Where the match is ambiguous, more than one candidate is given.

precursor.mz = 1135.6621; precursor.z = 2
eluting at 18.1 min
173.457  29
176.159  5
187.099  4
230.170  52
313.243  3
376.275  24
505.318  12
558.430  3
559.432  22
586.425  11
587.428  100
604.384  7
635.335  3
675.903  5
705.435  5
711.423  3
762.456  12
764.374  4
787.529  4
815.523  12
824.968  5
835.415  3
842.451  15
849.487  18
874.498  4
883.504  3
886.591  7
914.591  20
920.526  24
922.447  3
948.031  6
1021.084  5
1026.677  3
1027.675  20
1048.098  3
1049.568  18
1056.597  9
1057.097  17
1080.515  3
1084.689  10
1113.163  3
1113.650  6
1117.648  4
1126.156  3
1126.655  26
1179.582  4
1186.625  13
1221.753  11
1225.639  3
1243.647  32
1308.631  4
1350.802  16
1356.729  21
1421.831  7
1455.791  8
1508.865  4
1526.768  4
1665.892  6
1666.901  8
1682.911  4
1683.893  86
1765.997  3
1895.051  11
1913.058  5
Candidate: [+229.1629]-K[+229.1629]PMVLGHEASGTVEK[+229.1629]
ID confidence: 0.99
Runners-up: nothing close
Modifications: a TMT 6/10/11-plex tag on the N-terminus, a TMT 6/10/11-plex tag on K1 and a TMT 6/10/11-plex tag on K15; Molecular formula: C92[13C]12H175N22[15N]3O28S; Explained intensity: 83%; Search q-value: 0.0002; Taxon: Homo sapiens; Precursor neutral mass: 2269.310 Da
Assigned peaks: 230.170 [intact tag], 376.275 [y1], 505.318 [y2], 559.432 [a1], 587.428 [b1], 604.384 [y3], 635.335 [internal-PMVLGH], 675.903 [b8^2], 705.435 [y4], 711.423 [b9^2], 762.456 [y5], 787.529 [a3], 815.523 [b3], 824.968 [b12-H2O^2], 842.451 [y14^2], 849.487 [y6], 874.498 [b13-H2O^2], 883.504 [b13^2], 886.591 [a4], 914.591 [b4], 920.526 [y7], 948.031 [b14^2], 1027.675 [b5], 1049.568 [y8], 1084.689 [b6], 1126.655 [prec-H2O^2], 1186.625 [y9], 1221.753 [b7], 1225.639 [y10-H2O], 1243.647 [y10], 1350.802 [b8], 1356.729 [y11], 1421.831 [b9], 1455.791 [y12], 1508.865 [b10], 1665.892 [y14-H2O], 1666.901 [y14-H2O+i], 1683.893 [y14], 1765.997 [b13], 1895.051 [b14]

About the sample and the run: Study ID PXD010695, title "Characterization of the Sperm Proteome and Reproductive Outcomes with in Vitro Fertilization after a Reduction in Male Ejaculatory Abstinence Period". The sample is from Homo sapiens. Recorded for this sample: material: sperm from semen; clinical group: normal. Cleaved with trypsin. Data were collected with HCD fragmentation on Orbitrap Fusion.